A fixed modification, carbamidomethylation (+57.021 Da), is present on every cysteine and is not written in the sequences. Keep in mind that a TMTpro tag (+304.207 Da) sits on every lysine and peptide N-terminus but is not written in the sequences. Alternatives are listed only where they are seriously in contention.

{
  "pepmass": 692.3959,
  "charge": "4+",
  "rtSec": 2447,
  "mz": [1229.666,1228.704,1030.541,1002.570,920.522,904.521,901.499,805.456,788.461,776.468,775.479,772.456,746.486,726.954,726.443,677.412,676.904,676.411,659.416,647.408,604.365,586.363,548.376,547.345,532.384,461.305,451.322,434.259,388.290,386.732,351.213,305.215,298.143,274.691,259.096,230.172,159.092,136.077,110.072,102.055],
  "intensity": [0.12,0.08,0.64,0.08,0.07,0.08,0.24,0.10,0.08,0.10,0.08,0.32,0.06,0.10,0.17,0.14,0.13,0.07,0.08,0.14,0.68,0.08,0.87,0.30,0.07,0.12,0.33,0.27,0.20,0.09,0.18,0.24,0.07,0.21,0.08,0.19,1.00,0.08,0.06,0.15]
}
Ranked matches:
1. EIGPAEEWVVKDQEPK (high, 99%)
Formula: C107[13C]21H203N23[15N]6O37 | Monoisotopic mass: 2765.5421 Da | Error: +4.5 ppm | Bonds covered: 11 of 15 | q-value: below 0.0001 | Species: Mus musculus | Measured neutral mass: 2765.554 Da
Marked peaks: {"451.322": "y1", "548.376": "y2", "274.691": "y2++", "677.412": "y3", "676.904": "y6++", "726.443": "y7++", "434.259": "b1", "547.345": "b2", "604.365": "b3", "772.456": "b5", "901.499": "b6", "1030.541": "b7", "298.143": "internal PAE", "532.384": "internal VK", "647.408": "internal VKD", "102.055": "immonium E", "159.092": "immonium W", "305.215": "tag ion"}

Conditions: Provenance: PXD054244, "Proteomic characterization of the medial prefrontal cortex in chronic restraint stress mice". The analysed material came from Mus musculus. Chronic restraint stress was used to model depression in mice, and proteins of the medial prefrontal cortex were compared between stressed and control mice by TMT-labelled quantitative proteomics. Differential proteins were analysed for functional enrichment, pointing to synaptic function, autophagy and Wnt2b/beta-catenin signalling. Experimental condition: material: medial prefrontal cortex. The peptides result from digestion with trypsin. MS instrument: Orbitrap Fusion Lumos.